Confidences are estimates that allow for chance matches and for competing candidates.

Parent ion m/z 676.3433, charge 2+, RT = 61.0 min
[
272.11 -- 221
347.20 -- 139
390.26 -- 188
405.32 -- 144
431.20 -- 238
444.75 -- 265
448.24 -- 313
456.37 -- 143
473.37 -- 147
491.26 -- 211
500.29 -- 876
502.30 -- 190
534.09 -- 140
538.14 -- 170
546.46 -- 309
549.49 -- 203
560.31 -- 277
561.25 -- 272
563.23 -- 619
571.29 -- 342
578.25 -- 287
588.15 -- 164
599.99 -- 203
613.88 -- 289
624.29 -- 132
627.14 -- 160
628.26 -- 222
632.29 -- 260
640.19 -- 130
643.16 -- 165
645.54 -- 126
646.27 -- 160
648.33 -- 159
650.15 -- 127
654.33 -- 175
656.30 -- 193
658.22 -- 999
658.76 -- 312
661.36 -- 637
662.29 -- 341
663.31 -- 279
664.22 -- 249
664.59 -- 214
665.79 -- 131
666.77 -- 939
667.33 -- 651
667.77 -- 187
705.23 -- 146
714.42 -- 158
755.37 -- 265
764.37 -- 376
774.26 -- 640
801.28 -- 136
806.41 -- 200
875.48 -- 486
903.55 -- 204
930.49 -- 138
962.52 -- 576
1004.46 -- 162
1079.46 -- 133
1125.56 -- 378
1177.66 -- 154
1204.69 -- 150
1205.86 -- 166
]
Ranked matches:
* LLYSTIDDQQR	confident
Molecular formula: C58H94N16O21
Theoretical neutral mass: 1350.6779 Da
Intensity explained: 35%
Bond coverage: 8 of 10
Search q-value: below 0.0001
Protein: Non-specific serine/threonine protein kinase (AB1Y20_010454, A0AB34IS01)
Organism: Prymnesium parvum
Precursor neutral mass: 1350.672 Da
Residues the ladder does not order: none
Identified fragments:
[
272.11 -- 221 <?>
347.20 -- 139 <?>
390.26 -- 188 <b3>
405.32 -- 144 <?>
431.20 -- 238 <y3>
444.75 -- 265 <?>
448.24 -- 313 <?>
456.37 -- 143 <?>
473.37 -- 147 <?>
491.26 -- 211 <?>
500.29 -- 876 <?>
502.30 -- 190 <?>
534.09 -- 140 <?>
538.14 -- 170 <?>
546.46 -- 309 <y4>
549.49 -- 203 <?>
560.31 -- 277 <b5-H2O>
561.25 -- 272 <?>
563.23 -- 619 <y9^2>
571.29 -- 342 <?>
578.25 -- 287 <b5>
588.15 -- 164 <?>
599.99 -- 203 <?>
613.88 -- 289 <?>
624.29 -- 132 <?>
627.14 -- 160 <?>
628.26 -- 222 <?>
632.29 -- 260 <?>
640.19 -- 130 <?>
643.16 -- 165 <?>
645.54 -- 126 <?>
646.27 -- 160 <?>
648.33 -- 159 <?>
650.15 -- 127 <?>
654.33 -- 175 <?>
656.30 -- 193 <?>
658.22 -- 999 <?>
658.76 -- 312 <?>
661.36 -- 637 <y5>
662.29 -- 341 <y5 13C>
663.31 -- 279 <?>
664.22 -- 249 <?>
664.59 -- 214 <?>
665.79 -- 131 <?>
666.77 -- 939 <?>
667.33 -- 651 <precursor-H2O^2>
667.77 -- 187 <?>
705.23 -- 146 <?>
714.42 -- 158 <?>
755.37 -- 265 <?>
764.37 -- 376 <?>
774.26 -- 640 <y6>
801.28 -- 136 <?>
806.41 -- 200 <b7>
875.48 -- 486 <y7>
903.55 -- 204 <b8-H2O>
930.49 -- 138 <?>
962.52 -- 576 <y8>
1004.46 -- 162 <?>
1079.46 -- 133 <?>
1125.56 -- 378 <y9>
1177.66 -- 154 <b10>
1204.69 -- 150 <?>
1205.86 -- 166 <?>
]

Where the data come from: The specimen is from Prymnesium parvum. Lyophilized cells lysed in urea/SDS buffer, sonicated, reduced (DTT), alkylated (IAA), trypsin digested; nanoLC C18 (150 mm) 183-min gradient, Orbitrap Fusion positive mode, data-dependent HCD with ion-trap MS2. Recorded for this sample: strain: 12B1; material: lyophilized cell pellet; extract: tryptic peptides (urea/SDS lysate). Digestion was done with trypsin. Acquired on Orbitrap Fusion with CID. Expect fragment mass errors of up to 0.5 m/z.